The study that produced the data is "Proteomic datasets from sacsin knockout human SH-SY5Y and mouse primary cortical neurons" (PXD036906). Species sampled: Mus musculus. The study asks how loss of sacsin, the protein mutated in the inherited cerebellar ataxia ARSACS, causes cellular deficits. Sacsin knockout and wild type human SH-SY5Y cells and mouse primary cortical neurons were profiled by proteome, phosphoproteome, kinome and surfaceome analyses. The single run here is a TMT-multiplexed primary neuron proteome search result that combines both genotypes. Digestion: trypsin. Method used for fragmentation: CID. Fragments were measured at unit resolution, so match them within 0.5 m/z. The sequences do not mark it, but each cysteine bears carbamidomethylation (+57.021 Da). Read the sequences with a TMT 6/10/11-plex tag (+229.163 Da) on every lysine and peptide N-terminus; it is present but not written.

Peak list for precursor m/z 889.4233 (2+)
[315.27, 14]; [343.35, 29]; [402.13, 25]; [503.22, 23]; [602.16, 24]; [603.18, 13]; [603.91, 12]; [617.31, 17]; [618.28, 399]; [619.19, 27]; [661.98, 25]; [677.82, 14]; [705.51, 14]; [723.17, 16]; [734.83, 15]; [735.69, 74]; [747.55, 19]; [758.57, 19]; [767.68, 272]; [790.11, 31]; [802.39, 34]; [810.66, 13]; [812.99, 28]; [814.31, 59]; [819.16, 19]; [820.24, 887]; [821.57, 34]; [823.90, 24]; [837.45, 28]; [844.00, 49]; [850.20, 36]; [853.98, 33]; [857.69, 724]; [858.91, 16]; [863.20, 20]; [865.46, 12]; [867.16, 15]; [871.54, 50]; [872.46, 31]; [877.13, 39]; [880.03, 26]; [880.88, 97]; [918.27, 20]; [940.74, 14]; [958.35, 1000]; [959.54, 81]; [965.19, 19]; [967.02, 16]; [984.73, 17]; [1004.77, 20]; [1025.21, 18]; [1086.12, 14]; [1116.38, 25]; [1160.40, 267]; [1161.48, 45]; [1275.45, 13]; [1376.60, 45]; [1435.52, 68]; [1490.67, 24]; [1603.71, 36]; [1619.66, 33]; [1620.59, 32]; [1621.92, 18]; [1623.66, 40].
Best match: ICDSDPAQMENIR 0.99
Error: -1.0 ppm
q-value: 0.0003
Species: Mus musculus
Precursor neutral mass: 1776.832 Da
Stretches of unproven order: S4-D5, P6-Q8, M9-E10
Peaks accounted for: {"b1+": 343.35, "y3+": 402.13, "b2+": 503.22, "b3+": 618.28, "b3+ M+1": 619.19, "b5-H2O+": 802.39, "b5+": 820.24, "y8+": 958.35, "y8+ M+1": 959.54, "b8+": 1116.38, "y10+": 1160.40, "y10+ M+1": 1161.48, "b10+": 1376.60, "y12+": 1435.52, "b11+": 1490.67, "b12+": 1603.71}